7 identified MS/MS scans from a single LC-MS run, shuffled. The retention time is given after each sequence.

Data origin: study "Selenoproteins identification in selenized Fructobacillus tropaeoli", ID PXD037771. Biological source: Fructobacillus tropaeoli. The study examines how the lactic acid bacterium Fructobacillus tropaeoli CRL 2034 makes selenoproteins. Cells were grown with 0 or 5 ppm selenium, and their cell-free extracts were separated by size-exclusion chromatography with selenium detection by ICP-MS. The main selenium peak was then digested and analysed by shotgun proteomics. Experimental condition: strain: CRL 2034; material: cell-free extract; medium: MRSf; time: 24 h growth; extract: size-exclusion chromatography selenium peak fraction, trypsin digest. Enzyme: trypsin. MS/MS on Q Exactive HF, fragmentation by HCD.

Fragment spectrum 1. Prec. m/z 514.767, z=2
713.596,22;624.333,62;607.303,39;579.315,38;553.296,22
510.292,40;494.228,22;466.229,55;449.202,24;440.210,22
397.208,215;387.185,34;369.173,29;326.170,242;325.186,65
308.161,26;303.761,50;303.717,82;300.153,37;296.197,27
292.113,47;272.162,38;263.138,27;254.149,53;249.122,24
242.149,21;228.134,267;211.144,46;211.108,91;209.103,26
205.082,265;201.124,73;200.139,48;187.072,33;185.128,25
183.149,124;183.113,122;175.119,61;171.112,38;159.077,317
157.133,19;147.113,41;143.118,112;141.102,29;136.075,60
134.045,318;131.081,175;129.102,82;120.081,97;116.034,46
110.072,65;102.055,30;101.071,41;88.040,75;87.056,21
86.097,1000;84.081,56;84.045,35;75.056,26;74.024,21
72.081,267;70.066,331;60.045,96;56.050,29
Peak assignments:
134.045 → y1+ +D
205.082 → y2+ +A
292.113 → y3+ +S
228.134 → b2+ +LN
325.186 → b3+ +P
553.296 → b5+ +ID
624.333 → b6+ +A
116.034 → y1-H2O+
187.072 → y2-H2O+
387.185 → y4-H2O+
211.108 → b2-NH3+
308.161 → b3-NH3+
607.303 → b6-NH3+
200.139 → a2+
131.081 → internal-SA-CO
157.133 → internal-AL-CO
159.077 → internal-SA
183.113 → internal-LS-H2O
183.149 → internal-PI-CO
185.128 → internal-AL
201.124 → internal-LS
211.144 → internal-PI
254.149 → internal-ALS-H2O
272.162 → internal-ALS
300.153 → internal-IDA
326.170 → internal-PID
397.208 → internal-PIDA
440.210 → internal-NPID
510.292 → internal-PIDAL
60.045 → immonium S
70.066 → immonium P
86.097 → immonium L/I
87.056 → immonium N
88.040 → immonium D
Possible identities:
  LNPIDALSAD	0.99
RT: 63.0 min

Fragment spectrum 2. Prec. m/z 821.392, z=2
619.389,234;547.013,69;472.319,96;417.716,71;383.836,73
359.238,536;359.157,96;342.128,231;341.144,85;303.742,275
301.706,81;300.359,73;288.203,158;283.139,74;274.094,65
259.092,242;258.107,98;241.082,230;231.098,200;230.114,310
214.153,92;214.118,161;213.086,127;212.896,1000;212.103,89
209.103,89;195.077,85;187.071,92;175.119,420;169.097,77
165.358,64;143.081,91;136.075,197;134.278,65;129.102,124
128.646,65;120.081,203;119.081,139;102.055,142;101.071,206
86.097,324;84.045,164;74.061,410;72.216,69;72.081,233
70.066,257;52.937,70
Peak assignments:
175.119 → y1+ +R
288.203 → y2+ +I
359.238 → y3+ +A
472.319 → y4+ +I
619.389 → y5+ +F
259.092 → b2+ +EE
241.082 → b2-H2O+
342.128 → b3-H2O+
102.055 → a1+
231.098 → a2+
341.144 → internal-ETQ-H2O
359.157 → internal-ETQ
74.061 → immonium T
84.045 → immonium E-H2O
86.097 → immonium L/I
101.071 → immonium Q
120.081 → immonium F
136.075 → immonium Y
Possible identities:
  EETQEDYQFIAIR	0.99
RT: 56.8 min

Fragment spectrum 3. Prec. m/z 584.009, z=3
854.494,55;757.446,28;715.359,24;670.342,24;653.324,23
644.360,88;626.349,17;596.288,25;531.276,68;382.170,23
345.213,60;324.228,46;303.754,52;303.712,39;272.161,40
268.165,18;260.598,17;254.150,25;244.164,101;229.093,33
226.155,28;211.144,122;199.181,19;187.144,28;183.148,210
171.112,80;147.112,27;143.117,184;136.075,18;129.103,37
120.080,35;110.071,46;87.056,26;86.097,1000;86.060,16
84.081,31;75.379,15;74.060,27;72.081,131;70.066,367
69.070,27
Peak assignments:
147.112 → y1+ +K
74.060 → y1++
244.164 → y2+ +P
345.213 → y3+ +T
531.276 → y5+ +AD
644.360 → y6+ +L
757.446 → y7+ +I
854.494 → y8+ +P
171.112 → b2+ +GL
272.161 → b3+ +T
670.342 → b7+
129.103 → y1-H2O+
226.155 → y2-H2O+
626.349 → y6-H2O+
254.150 → b3-H2O+
653.324 → b7-NH3+
143.117 → a2+
183.148 → internal-LP-CO
211.144 → internal-LP
229.093 → internal-NN
324.228 → internal-ILP
70.066 → immonium P
84.081 → immonium K-NH3
86.097 → immonium L/I
87.056 → immonium N
Possible identities:
  GLTLNNGILPILADTPK	0.99
RT: 70.9 min

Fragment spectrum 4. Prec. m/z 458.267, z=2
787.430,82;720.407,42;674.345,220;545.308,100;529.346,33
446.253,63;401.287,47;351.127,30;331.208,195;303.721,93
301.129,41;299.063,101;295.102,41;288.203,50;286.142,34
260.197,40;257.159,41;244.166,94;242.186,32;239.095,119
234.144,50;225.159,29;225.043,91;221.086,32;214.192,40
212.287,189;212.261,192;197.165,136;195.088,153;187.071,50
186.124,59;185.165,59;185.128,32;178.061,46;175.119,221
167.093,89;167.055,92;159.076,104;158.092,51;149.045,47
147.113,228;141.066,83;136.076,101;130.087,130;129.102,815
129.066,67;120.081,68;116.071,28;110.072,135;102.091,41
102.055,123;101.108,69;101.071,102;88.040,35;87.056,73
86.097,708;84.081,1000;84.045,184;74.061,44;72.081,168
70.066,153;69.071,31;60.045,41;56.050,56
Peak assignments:
175.119 → y1+ +R
331.208 → y3+ +GV
545.308 → y5+ +VD
674.345 → y6+ +E
787.430 → y7+ +I
242.186 → b2+ +KI
158.092 → y1-NH3+
257.159 → y2-NH3+
225.159 → b2-NH3+
101.108 → a1+
214.192 → a2+
72.081 → immonium V
84.045 → immonium E-H2O
84.081 → immonium K-NH3
86.097 → immonium L/I
88.040 → immonium D
102.055 → immonium E
Possible identities:
  KIEVDGVR	0.98
RT: 35.8 min

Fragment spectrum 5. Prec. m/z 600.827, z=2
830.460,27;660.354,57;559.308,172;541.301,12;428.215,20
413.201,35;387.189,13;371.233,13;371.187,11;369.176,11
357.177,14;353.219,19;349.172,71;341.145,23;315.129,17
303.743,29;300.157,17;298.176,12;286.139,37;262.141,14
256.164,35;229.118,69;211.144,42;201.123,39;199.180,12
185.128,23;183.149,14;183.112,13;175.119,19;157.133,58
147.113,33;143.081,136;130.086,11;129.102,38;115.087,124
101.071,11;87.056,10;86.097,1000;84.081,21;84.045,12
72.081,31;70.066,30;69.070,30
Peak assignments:
147.113 → y1+ +K
262.141 → y2+ +D
349.172 → y3+ +S
559.308 → y5+ +PL
660.354 → y6+ +T
830.460 → y8+ +GL
143.081 → b2+ +AA
256.164 → b3+ +I
371.187 → b4+ +D
428.215 → b5+ +G
541.301 → b6+ +L
129.102 → y1-H2O+
130.086 → y1-NH3+
115.087 → a2+
157.133 → internal-AI-CO
183.112 → internal-LS-H2O
183.149 → internal-PL-CO
185.128 → internal-AI
201.123 → internal-LS
211.144 → internal-PL
229.118 → internal-ID
286.139 → internal-IDG
298.176 → internal-PLS
300.157 → internal-AID
357.177 → internal-AIDG
387.189 → internal-DGLT
413.201 → internal-PLSD
70.066 → immonium P
84.081 → immonium K-NH3
86.097 → immonium L/I
Possible identities:
  AAIDGLTPLSDK	0.99
RT: 52.1 min

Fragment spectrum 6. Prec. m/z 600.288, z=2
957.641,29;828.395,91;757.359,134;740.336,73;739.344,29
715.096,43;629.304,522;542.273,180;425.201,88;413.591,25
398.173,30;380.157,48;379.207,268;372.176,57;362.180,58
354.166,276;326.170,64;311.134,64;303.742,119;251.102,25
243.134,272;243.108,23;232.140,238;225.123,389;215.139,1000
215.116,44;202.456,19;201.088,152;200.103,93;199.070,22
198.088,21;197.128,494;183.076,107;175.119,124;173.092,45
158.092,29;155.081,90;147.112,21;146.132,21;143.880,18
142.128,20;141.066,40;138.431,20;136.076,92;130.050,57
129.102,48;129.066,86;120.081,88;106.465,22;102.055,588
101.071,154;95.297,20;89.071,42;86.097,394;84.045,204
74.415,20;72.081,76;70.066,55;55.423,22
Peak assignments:
175.119 → y1+ +R
232.140 → y2+ +G
379.207 → y3+ +F
542.273 → y4+ +Y
629.304 → y5+ +S
757.359 → y6+ +Q
828.395 → y7+ +A
243.134 → b2+ +EL
372.176 → b3+ +E
158.092 → y1-NH3+
215.116 → y2-NH3+
362.180 → y3-NH3+
739.344 → y6-H2O+
740.336 → y6-NH3+
225.123 → b2-H2O+
354.166 → b3-H2O+
425.201 → b4-H2O+
102.055 → a1+
215.139 → a2+
173.092 → internal-EA-CO
183.076 → internal-EA-H2O
200.103 → internal-AQ
201.088 → internal-EA
251.102 → internal-SY
380.157 → internal-SYF-H2O
398.173 → internal-SYF
84.045 → immonium E-H2O
86.097 → immonium L/I
101.071 → immonium Q
120.081 → immonium F
136.076 → immonium Y
Possible identities:
  ELEAQSYFGR	0.99
RT: 49.3 min

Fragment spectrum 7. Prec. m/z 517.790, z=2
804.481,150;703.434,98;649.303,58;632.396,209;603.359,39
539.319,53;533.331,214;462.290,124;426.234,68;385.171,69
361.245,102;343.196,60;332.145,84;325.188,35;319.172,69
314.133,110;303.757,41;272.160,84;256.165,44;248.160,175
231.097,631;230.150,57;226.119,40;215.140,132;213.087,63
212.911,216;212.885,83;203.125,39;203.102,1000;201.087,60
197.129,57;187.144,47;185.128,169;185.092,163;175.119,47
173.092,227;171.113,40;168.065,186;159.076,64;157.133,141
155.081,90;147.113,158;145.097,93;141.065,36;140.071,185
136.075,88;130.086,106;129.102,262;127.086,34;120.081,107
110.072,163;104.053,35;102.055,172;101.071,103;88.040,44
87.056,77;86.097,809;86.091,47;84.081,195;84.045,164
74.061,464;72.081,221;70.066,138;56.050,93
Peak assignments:
147.113 → y1+ +K
248.160 → y2+ +T
361.245 → y3+ +L
462.290 → y4+ +T
533.331 → y5+ +A
632.396 → y6+ +V
703.434 → y7+ +A
804.481 → y8+ +T
231.097 → b2+ +TE
332.145 → b3+ +T
129.102 → y1-H2O+
130.086 → y1-NH3+
230.150 → y2-H2O+
213.087 → b2-H2O+
314.133 → b3-H2O+
385.171 → b4-H2O+
74.061 → a1+
203.102 → a2+
145.097 → internal-TA-CO
155.081 → internal-TA-H2O
171.113 → internal-AV
173.092 → internal-TA
187.144 → internal-TL-CO
197.129 → internal-TL-H2O
215.140 → internal-TL
272.160 → internal-TAV
343.196 → internal-TAVA
72.081 → immonium V
84.045 → immonium E-H2O
84.081 → immonium K-NH3
86.097 → immonium L/I
102.055 → immonium E
Possible identities:
  TETAVATLTK	0.99
RT: 39.4 min